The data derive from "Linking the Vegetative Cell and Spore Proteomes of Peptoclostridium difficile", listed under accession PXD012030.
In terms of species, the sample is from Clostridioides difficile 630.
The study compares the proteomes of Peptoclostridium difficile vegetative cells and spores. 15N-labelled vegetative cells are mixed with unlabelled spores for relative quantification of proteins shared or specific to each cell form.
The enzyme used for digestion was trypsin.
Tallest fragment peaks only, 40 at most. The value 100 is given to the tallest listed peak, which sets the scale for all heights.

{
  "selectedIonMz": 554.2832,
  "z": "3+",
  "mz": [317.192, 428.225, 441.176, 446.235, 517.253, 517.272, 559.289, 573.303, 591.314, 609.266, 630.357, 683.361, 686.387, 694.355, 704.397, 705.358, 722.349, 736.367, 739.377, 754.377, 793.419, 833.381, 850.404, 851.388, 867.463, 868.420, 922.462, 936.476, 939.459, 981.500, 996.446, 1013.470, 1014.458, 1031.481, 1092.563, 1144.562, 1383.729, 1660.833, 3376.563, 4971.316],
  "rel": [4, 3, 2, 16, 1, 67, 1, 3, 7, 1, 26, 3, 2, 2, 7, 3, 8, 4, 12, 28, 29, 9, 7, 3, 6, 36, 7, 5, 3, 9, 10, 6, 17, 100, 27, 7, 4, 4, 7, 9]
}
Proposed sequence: YNYKGIEYLAEAAR (prob. 99%)
PTMs: none
Calculated monoisotopic mass: 1659.8257 Da
Explained intensity: 77%
Bond coverage: 9 of 13
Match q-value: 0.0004
Protein match: Uncharacterized protein (CD630_15810, Q186D6)
Organism: Clostridioides difficile
Order not fixed by the main ion series: Y1-N2, G5-I6, A12-R14
Fragment annotation:
b8	1031.481
y5	517.272
b7	868.420
y7	793.419
y10	1092.563
y6	630.357
b8-NH3	1014.458
y4	446.235
b6	739.377
b6-NH3	722.349
b9	1144.562
y8	922.462
b7-H2O	850.404
b8-H2O	1013.470
y3	317.192
y12	1383.729
p	1660.833
b7-NH3	851.388
y12-H2O²⁺	683.361
y4-H2O	428.225
b3	441.176
b5-NH3	609.266